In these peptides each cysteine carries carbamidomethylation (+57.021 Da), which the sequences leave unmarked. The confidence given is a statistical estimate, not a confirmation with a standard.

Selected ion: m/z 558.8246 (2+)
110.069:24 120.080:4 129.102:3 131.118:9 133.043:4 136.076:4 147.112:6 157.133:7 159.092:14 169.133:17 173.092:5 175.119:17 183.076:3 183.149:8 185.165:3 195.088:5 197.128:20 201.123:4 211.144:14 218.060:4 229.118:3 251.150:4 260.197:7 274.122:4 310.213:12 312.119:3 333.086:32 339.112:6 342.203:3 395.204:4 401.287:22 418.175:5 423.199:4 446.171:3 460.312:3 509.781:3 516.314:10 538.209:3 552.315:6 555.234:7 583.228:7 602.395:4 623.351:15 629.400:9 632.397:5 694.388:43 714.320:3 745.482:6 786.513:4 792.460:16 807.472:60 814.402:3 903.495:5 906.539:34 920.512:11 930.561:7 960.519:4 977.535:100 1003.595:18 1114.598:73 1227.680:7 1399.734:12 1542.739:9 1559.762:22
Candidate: WGQLTASILK - probable
PTMs: none
Molecular formula: C52H85N13O14
Mass error: +0.7 ppm
Matched intensity: 6%
Neutral mass: 1115.635 Da
Residues whose order the peaks leave open: G2-Q3, T5-A6, S7-I8
Ions assigned:
159.092	Imm-W
930.561	y9
260.197	y2
745.482	y7
147.112	y1
632.397	y6
460.312	y4
129.102	y1-H2O
Likely interfering peptide: ICGDIHGQYLDLLR [z=3] - y1 175.119, b2 274.122, y3 401.287, b4 446.171, y4 516.314, y5 629.400, y6 792.460, y8 977.535, y9 1114.598, y10 1227.680, y12 1399.734, y13 1559.762

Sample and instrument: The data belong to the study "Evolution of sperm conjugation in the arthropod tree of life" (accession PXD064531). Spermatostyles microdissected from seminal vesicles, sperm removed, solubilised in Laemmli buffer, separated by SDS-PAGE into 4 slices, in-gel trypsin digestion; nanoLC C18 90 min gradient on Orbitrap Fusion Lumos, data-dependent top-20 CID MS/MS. Sample details: organism: Cuerna striata; material: spermatostyles (pooled from several males); extract: SDS-PAGE gel slice, in-gel tryptic digest; fraction: gel slice 3. The digesting enzyme was trypsin. The experiment used Orbitrap Fusion Lumos as its mass spectrometer.